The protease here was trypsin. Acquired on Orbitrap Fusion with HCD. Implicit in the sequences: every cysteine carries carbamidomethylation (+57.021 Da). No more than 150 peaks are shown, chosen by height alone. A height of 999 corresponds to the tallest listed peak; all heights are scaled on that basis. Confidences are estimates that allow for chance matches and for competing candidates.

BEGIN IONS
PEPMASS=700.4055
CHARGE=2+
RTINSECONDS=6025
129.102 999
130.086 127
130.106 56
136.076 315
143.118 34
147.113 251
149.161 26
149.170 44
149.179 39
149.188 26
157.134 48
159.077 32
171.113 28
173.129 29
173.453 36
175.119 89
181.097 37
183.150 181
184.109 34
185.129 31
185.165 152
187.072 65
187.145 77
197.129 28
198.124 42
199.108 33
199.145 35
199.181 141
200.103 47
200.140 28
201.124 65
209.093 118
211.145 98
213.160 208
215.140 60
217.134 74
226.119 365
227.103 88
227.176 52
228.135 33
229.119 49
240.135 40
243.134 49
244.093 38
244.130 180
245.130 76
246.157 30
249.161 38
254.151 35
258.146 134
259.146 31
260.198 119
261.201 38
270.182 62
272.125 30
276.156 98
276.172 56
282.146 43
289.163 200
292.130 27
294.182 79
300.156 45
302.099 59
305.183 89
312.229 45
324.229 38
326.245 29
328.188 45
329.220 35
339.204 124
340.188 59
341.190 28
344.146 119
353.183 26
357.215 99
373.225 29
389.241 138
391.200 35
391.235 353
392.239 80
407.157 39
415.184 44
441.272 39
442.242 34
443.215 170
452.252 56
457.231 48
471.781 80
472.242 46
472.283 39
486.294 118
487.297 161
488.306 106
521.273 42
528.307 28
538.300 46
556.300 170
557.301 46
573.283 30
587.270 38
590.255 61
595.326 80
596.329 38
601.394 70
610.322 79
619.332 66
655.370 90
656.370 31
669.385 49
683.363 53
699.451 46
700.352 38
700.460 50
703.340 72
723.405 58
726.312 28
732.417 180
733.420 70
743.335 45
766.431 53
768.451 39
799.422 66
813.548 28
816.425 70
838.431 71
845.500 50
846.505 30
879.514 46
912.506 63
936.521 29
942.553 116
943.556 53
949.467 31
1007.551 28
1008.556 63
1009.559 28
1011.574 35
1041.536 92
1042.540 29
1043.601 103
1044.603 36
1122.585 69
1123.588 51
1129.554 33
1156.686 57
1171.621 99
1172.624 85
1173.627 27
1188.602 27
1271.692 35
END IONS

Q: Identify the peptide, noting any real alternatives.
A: DKIDDIVLVIEK 0.99

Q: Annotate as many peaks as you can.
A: y(1) = 147.113; y(2) = 276.156; y(3) = 389.241; y(5) = 601.394; y(7) = 813.548; y(9) = 1043.601; y(10) = 1156.686; b(2) = 244.130; b(3) = 357.215; b(4) = 472.242; b(5) = 587.270; b(7) = 799.422; b(8) = 912.506; b(9) = 1011.574; y(1)-H2O = 129.102; y(1)-NH3 = 130.086; y(2)-H2O = 258.146; b(2)-H2O = 226.119; b(2)-NH3 = 227.103; b(3)-H2O = 339.204; b(3)-NH3 = 340.188; a(3) = 329.220; VLV internal = 312.229; IVL internal = 326.245; DIV internal = 328.188; IDD internal = 344.146; DIVL internal = 441.272; DDIV internal = 443.215; IDDI internal = 457.231; y(1)-H2O 13C = 130.106; b(3)-NH3 13C = 341.190; y(9) 13C = 1044.603
Probable second peptide in the scan: FKDADLIGFPFK (2+), giving b(2) = 276.172; y(2) = 294.182; b(3) = 391.200; y(3) = 391.235; y(4) = 538.300; y(5) = 595.326; y(8) = 936.521; y(10) = 1122.585